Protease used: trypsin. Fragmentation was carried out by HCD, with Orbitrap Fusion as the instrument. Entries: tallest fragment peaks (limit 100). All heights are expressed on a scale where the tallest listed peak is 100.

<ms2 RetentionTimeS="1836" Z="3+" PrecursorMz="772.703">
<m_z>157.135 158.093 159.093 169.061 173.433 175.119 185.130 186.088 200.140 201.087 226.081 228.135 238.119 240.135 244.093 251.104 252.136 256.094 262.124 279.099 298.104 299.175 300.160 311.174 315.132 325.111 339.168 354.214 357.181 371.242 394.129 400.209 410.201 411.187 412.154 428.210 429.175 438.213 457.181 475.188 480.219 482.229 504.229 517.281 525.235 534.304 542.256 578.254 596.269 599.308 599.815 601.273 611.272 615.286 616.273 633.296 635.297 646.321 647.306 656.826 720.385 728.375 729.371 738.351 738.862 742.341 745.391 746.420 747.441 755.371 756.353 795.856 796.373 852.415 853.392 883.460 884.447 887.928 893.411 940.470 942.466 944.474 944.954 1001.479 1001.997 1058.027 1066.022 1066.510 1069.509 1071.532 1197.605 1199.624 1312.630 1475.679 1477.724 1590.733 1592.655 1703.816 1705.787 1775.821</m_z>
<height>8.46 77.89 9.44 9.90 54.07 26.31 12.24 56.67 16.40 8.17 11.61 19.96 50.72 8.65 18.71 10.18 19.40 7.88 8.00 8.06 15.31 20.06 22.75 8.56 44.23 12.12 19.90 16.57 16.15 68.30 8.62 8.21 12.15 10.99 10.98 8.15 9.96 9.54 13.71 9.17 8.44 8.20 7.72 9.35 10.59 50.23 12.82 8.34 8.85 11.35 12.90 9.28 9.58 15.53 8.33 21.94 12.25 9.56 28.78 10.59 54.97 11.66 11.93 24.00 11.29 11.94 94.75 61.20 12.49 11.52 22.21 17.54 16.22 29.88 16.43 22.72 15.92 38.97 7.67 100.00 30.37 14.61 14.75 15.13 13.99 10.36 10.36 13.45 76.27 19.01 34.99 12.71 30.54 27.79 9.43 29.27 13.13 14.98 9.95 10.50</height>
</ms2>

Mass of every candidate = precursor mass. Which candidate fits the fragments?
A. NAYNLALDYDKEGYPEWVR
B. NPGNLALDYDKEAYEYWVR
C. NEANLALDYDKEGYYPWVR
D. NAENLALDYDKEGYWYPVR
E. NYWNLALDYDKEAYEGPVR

D = NAENLALDYDKEGYWYPVR. Matched b and y ion counts: 4 for A, 1 for B, 22 for C, 25 for D and 2 for E.

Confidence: 0.99
Ion assignments:
y7 940.47
a2 158.09
y8 1069.51
y3 371.24
b2 186.09
y5 720.39
y4 534.30
b3 315.13
y14 2+ 887.93
y9 1197.61
y10 1312.63
y13 2+ 852.42
y12 1590.73
y11 1475.68
y1 175.12
y11 2+ 738.35
y6 883.46
int(NLA) 299.18
int(NL) 228.14
int(ENL-H2O) 339.17
int(EN) 244.09
y12 2+ 795.86
y3-NH3 354.21
int(NL-CO) 200.14
int(ENL) 357.18
b11-H2O 2+ 615.29
b3-NH3 298.10
y16 2+ 1001.48
y13 1703.82
y15 2+ 944.47
y9 2+ iso1 599.82
b5 542.26
int(LA) 185.13
y9 2+ 599.31
b4-NH3 412.15
b5-NH3 525.24
y10 2+ 656.83
y17 2+ 1066.02
int(DY-CO) 251.10
b4 429.18
b2-NH3 169.06
imm(W) 159.09
y4-NH3 517.28
b6-NH3 596.27
int(LA-CO) 157.14
int(AE) 201.09
int(DY) 279.10